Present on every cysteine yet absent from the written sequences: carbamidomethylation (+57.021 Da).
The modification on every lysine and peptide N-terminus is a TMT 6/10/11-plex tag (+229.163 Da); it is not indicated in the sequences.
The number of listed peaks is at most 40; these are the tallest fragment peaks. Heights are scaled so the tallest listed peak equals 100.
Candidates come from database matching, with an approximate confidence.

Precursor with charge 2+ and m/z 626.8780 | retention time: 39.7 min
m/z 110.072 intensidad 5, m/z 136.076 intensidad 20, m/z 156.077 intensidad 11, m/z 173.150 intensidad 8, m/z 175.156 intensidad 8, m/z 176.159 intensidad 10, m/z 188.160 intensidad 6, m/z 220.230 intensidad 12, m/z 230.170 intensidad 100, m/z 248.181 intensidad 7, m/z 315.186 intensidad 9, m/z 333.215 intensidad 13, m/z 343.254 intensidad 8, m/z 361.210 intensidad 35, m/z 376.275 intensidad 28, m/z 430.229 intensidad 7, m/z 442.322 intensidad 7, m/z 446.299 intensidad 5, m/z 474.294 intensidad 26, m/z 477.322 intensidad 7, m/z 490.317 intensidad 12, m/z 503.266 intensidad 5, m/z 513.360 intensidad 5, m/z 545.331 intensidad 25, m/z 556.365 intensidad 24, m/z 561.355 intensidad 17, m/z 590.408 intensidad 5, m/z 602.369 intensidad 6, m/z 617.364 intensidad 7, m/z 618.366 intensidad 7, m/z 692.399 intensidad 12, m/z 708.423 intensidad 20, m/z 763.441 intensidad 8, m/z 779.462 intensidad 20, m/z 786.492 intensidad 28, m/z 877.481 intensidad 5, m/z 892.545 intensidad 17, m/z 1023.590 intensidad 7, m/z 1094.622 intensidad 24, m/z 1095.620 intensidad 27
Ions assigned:
- y1, 376.275
- y2, 490.317
- y3, 561.355
- y4, 708.423
- y5, 779.462
- y6, 892.545
- b1, 361.210
- b2, 474.294
- b3, 545.331
- b4, 692.399
- b5, 763.441
- b6, 877.481
- a1, 333.215
- a2, 446.299
- precursor-17^2, 618.366
- intact tag, 230.170
Possible sequences:
  MLAFANK [very high]
Molecular formula: C52[13C]8H99N11[15N]2O13S
Theoretical neutral mass: 1251.7415 Da
Intensity explained: 57%
Bonds covered: 6 of 6
Order not fixed by the main ion series: none

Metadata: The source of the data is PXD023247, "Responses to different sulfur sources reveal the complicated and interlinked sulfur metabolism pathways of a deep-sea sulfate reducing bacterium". The biological material was derived from Oceanidesulfovibrio marinus. Conditions of this sample: run type: fraction series; strain: CS1; material: cells. Digestion: trypsin. The fragmentation method was HCD, and the measurements were made on Q Exactive Plus.